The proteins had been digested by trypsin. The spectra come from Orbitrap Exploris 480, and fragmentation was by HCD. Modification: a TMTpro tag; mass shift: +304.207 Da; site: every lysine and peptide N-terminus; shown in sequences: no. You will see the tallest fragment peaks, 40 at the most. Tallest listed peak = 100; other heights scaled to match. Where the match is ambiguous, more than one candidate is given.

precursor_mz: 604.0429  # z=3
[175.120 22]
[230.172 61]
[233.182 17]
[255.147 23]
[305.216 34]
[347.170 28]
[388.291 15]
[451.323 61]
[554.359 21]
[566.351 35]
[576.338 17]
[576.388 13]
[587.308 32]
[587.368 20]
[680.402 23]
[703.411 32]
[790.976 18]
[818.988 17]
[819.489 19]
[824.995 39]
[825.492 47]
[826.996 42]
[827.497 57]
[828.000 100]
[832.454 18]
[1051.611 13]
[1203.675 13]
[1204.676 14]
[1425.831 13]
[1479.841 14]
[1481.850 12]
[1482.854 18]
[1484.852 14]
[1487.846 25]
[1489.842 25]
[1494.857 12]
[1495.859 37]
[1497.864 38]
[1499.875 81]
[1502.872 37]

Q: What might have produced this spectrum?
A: KQIEHDK (confident)

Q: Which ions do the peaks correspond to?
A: {"305.216": "intact tag", "451.323": "y1", "554.359": "b4(2+)", "566.351": "y2", "680.402": "b6(2+)", "703.411": "y3", "832.454": "y4"}

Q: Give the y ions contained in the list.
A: y1, y2, y3 and y4.

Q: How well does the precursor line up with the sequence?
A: We calculate m/z 604.0383, so the error is +7.6 ppm.

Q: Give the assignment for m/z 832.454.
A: m/z 832.454 is y4: the last 4 residues (EHDK), charge 1+.